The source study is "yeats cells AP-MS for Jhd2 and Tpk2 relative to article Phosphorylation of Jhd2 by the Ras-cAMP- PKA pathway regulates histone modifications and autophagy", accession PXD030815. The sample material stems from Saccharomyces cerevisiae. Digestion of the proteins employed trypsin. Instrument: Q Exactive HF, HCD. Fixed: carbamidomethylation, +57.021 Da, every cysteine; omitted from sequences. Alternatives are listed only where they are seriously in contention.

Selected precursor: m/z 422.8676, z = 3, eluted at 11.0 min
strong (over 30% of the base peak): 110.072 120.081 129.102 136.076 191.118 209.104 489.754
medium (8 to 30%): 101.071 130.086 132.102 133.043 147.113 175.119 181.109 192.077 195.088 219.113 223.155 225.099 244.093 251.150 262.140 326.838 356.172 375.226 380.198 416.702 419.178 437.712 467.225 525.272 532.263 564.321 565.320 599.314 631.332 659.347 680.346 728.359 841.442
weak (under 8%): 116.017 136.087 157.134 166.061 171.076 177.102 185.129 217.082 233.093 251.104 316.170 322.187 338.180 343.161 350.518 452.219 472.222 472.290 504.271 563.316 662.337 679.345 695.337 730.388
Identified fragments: 132.102: y(1)+ +L, 195.088: b(2)+ +GH, 419.178: b(4)+ +SH, 532.263: b(5)+ +I, 631.332: b(6)+ +V, 316.170: b(6)++, 380.198: b(7)++ +Q, 437.712: b(8)++ +D, 504.271: a(5)+, 101.071: imm. Q, 110.072: imm. H, 133.043: imm. C(cam)
Match: GHSHIVQDCTL
Probability: 90%
PTMs: only the fixed ones | Molecular formula: C52H83N17O18S | Theoretical neutral mass: 1265.5823 Da | Bonds covered: 7 of 10 | Neutral mass: 1265.581 Da | Residues whose order the peaks leave open: G1-H2, S3-H4, C9-T10